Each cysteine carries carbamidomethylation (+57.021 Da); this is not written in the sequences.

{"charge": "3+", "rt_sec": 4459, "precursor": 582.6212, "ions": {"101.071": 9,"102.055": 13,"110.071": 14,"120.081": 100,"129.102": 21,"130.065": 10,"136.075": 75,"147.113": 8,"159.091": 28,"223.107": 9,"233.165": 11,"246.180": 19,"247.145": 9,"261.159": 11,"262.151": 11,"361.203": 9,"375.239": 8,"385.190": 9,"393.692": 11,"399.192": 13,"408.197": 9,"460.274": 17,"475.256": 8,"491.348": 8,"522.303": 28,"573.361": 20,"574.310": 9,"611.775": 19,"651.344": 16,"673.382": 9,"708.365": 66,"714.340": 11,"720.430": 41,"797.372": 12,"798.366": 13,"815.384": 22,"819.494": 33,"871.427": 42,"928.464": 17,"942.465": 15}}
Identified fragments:
a1+	101.071
imm E	102.055
imm F	120.081
imm Y	136.075
internal-FL-CO	233.165
internal-FL	261.159
y2+	262.151
y4+	522.303
y5+	651.344
y6+	708.365
y7+	871.427
y8+	942.465
Sequence: QLGFQETAYGEFLSR - 99%
Mods: none
Chemical formula: C79H116N20O25
Calculated mass: 1744.8420 Da
Cleavages seen: 6 of 14
Source protein: GTPase-activating protein and VPS9 domain-containing protein 1 (GAPVD1, Q14C86)
Residues: 88-102
Protein's organism: Homo sapiens
Measured neutral mass: 1744.842 Da
Residues whose order the peaks leave open: Q1-T7, F12-L13, S14-R15

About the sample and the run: Sample: Homo sapiens. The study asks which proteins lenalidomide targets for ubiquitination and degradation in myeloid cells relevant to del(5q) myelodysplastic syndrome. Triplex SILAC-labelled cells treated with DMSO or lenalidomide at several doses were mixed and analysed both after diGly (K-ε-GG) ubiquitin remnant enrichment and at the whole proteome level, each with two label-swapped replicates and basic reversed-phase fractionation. Sample conditions: extract: whole proteome; method: triplex SILAC (light/medium/heavy), basic reversed-phase fractionation, Q Exactive; silac mix: light lenalidomide 1 uM, medium lenalidomide 10 uM, heavy DMSO; fraction: 09. Protease for the digest: trypsin. Precursors were fragmented using HCD.